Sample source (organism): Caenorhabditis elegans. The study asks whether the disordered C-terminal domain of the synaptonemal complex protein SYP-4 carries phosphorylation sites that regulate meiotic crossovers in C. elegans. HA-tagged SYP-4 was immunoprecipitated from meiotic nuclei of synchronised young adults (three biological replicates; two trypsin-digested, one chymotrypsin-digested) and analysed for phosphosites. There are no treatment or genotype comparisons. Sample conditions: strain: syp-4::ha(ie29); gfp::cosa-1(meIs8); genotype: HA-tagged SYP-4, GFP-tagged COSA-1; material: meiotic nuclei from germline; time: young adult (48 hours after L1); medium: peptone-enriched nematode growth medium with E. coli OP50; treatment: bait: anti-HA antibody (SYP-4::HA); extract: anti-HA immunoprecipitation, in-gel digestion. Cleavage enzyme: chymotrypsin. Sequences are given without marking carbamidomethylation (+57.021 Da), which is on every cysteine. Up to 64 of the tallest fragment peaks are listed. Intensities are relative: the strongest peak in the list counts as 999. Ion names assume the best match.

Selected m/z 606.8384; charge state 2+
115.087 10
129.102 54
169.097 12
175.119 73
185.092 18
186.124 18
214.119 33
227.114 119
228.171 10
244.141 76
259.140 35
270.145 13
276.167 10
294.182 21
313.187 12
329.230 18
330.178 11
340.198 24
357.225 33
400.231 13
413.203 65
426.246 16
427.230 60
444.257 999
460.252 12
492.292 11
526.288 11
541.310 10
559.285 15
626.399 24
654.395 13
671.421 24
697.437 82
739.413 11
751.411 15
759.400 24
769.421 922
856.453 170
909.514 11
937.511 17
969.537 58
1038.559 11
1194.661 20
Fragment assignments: {"y1 +R": 175.119, "y2 +T": 276.167, "y4 +PA": 444.257, "y5 +D": 559.285, "y7 +SI": 759.400, "y8 +P": 856.453, "y9 +L": 969.537, "b2 +SR": 244.141, "b3 +L": 357.225, "b5 +PS": 541.310, "b6 +I": 654.395, "b7 +D": 769.421, "b9 +PA": 937.511, "b10 +T": 1038.559, "y2-NH3": 259.140, "y3-NH3": 330.178, "y4-H2O": 426.246, "y4-NH3": 427.230, "b2-NH3": 227.114, "b3-NH3": 340.198, "b7-H2O": 751.411, "b9-H2O++": 460.252, "a3": 329.230, "a6": 626.399, "a9": 909.514, "internal-PA": 169.097, "internal-PS": 185.092, "internal-PAT": 270.145, "internal-PSID": 413.203}
Possible identities:
#1 SRLPSIDPATR	firm
Modified residues: none | Chemical formula: C51H89N17O17 | Monoisotopic mass: 1211.6622 Da | Mass error: +0.0 ppm | Cleavages seen: 8 of 10 | Protein: Nucleolar GTP-binding protein 1 (nog-1, O44411) | Neutral mass: 1211.662 Da | Residues the ladder does not order: S1-R2, P8-A9